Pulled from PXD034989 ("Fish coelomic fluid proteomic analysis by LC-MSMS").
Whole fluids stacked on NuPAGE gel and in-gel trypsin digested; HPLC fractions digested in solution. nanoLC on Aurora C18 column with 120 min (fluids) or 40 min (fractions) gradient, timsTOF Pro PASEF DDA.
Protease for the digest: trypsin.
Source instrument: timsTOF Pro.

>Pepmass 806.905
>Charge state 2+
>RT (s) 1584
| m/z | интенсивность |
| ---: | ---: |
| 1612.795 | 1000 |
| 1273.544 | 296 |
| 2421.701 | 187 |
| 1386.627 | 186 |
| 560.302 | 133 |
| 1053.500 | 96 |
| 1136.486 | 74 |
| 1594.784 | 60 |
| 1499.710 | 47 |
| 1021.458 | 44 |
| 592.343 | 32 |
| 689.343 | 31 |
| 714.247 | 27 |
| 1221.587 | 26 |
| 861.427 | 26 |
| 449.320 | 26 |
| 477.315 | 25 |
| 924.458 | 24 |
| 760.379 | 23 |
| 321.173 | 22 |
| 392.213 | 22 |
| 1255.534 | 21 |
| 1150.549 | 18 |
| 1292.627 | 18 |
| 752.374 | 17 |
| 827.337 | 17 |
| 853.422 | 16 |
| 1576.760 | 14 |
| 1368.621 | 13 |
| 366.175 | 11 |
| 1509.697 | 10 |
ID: LLLHDC[Carbamidomethyl]TAEPAASSK
Certainty: 99%
PTMs: carbamidomethylation on C6
Formula: C68H113N19O24S
Intensity explained: 88%
Bond coverage: 12 of 14
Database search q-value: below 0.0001
Labelled peaks: 321.17 (y3+) | 366.18 (int(LHD)) | 392.21 (y4+) | 449.32 (a4+) | 477.32 (b4+) | 560.30 (y6+) | 592.34 (b5+) | 689.34 (y7+) | 752.37 (b6+) | 760.38 (y8+) | 853.42 (b7+) | 861.43 (y9+) | 924.46 (b8+) | 1021.46 (y10+) | 1053.50 (b9+) | 1136.49 (y11+) | 1150.55 (b10+) | 1221.59 (b11+) | 1255.53 (y12-H2O+) | 1273.54 (y12+) | 1292.63 (b12+) | 1368.62 (y13-H2O+) | 1386.63 (y13+) | 1499.71 (y14+) | 1612.80 (precursor+)